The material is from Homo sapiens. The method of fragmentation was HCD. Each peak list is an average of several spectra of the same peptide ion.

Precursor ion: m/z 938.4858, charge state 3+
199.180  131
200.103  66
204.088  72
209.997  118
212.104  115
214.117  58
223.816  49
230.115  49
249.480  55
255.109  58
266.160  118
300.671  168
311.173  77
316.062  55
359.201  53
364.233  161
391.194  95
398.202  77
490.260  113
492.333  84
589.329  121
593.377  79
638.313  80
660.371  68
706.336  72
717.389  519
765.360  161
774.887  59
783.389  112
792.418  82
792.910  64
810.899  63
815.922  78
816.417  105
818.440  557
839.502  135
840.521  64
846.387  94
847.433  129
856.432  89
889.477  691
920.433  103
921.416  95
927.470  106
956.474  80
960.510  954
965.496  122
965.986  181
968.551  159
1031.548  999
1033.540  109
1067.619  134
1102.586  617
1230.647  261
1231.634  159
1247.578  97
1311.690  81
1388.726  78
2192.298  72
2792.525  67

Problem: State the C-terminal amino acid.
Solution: Residue: arginine (R).

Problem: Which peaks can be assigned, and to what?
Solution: {"a2": 199.180, "int. QA": 200.103, "int. TQ-H2O": 212.104, "int. AAA": 214.117, "int. TQ": 230.115, "int. HK": 266.160, "y7^2+": 359.201, "b3": 364.233, "y3": 391.194, "y4": 490.260, "b4": 492.333, "y5": 589.329, "b5": 593.377, "y6": 660.371, "y7": 717.389, "b14-H2O^2+": 783.389, "b14^2+": 792.418, "b14^2+ isotope": 792.910, "y17^2+": 816.417, "y8": 818.440, "b7": 839.502, "b15-H2O^2+": 847.433, "b15^2+": 856.432, "y9": 889.477, "b17^2+": 927.470, "y10": 960.510, "b8": 968.551, "y11": 1031.548, "b9": 1067.619, "y12": 1102.586, "y13": 1230.647, "y13 isotope": 1231.634, "b11": 1311.690, "y15": 1388.726}

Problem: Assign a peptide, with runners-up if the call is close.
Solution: IIHKTFVEVDENGTQAAAATGAVVSER
Confidence: 99%
Other candidates: none

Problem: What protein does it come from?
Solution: Serpin B12 (SERPINB12, Q96P63), residues 344 to 370.

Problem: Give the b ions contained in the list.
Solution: b3, b4, b5, b7, b8, b9, b11, b14, b15 and b17.

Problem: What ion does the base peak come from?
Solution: m/z 1031.548 = y11; the last 11 residues (AAATGAVVSER), charge 1+.

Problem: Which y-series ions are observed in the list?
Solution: y3, y4, y5, y6, y7, y8, y9, y10, y11, y12, y13, y15 and y17.